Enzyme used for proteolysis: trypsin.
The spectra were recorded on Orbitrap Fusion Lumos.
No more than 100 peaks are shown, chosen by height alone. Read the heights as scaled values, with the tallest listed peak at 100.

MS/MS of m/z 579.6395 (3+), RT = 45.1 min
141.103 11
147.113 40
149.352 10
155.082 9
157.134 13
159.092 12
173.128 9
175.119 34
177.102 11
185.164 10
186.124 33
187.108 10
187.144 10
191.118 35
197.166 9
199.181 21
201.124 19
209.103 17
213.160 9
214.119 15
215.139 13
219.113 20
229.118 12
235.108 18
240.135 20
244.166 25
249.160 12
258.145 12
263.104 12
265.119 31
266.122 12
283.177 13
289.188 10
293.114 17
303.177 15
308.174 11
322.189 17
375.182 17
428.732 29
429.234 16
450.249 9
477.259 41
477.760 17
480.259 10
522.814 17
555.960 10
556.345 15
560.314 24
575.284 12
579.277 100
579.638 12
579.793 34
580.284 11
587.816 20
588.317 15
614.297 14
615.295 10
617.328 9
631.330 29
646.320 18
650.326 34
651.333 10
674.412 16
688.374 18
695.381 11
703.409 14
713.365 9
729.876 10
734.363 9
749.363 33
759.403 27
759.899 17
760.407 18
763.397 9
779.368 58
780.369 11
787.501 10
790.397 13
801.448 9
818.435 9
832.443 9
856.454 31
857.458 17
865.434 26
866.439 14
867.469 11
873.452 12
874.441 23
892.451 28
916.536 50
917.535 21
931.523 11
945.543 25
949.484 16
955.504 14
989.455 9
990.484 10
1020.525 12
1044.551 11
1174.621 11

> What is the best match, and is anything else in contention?
1) AFEKSPGKIEAEQFR | 0.99

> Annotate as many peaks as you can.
{"175.12": "y(1)", "191.12": "a(2)", "219.11": "b(2)", "283.18": "internal PGK", "322.19": "y(2)", "450.25": "y(3)", "555.96": "y(14)+++", "579.64": "p+++", "587.82": "y(10)++", "588.32": "y(10)++ M+1", "631.33": "y(11)++", "650.33": "y(5)", "651.33": "y(5) M+1", "695.38": "y(12)++", "779.37": "y(6)", "780.37": "y(6) M+1", "874.44": "y(7)-H2O", "892.45": "y(7)", "1174.62": "y(10)"}